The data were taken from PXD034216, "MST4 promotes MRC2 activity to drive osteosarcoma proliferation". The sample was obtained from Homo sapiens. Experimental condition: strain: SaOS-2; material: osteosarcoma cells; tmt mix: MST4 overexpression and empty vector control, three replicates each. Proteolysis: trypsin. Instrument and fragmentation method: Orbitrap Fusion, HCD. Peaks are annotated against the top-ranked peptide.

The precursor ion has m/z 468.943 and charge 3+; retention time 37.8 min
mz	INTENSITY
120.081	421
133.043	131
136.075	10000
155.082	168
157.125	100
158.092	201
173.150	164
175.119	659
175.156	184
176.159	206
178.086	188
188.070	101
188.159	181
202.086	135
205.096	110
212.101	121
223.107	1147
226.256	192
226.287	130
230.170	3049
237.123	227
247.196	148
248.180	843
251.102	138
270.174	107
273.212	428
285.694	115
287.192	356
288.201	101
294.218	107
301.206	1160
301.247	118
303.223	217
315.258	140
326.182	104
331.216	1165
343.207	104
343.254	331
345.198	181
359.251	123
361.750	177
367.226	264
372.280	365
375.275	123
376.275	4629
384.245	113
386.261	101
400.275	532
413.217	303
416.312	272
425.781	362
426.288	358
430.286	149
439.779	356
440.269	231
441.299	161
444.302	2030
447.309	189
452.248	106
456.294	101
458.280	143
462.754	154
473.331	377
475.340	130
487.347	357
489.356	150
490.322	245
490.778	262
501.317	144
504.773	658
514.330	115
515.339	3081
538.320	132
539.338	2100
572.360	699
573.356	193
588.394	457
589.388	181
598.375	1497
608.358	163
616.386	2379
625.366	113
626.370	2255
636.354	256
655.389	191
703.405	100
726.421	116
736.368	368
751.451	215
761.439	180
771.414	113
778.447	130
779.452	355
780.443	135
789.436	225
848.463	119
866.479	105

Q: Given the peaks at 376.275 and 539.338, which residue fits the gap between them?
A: That is a gap of 163.063, so it matches tyrosine (Y) (residue mass 163.063).

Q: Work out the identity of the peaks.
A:
m/z 376.275: y1
m/z 539.338: y2
m/z 270.174: y2^2+
m/z 626.370: y3
m/z 789.436: y4
m/z 331.216: b1
m/z 444.302: b2
m/z 515.339: b3
m/z 616.386: b4
m/z 779.452: b5
m/z 866.479: b6
m/z 359.251: y1-NH3
m/z 608.358: y3-H2O
m/z 426.288: b2-H2O
m/z 598.375: b4-H2O
m/z 761.439: b5-H2O
m/z 848.463: b6-H2O
m/z 303.223: a1
m/z 487.347: a3
m/z 588.394: a4
m/z 751.451: a5
m/z 223.107: int YS-CO
m/z 251.102: int YS
m/z 136.075: immonium Y
m/z 230.170: whole tag

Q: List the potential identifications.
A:
1. (+229.16)-TLATYSYK(+229.16) (prob. 99%)

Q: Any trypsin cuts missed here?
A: There are none.

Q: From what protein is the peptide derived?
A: Cell division cycle protein 16 homolog (CDC16, Q13042), residues 147 to 154.

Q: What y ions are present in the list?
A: y1, y2, y3 and y4.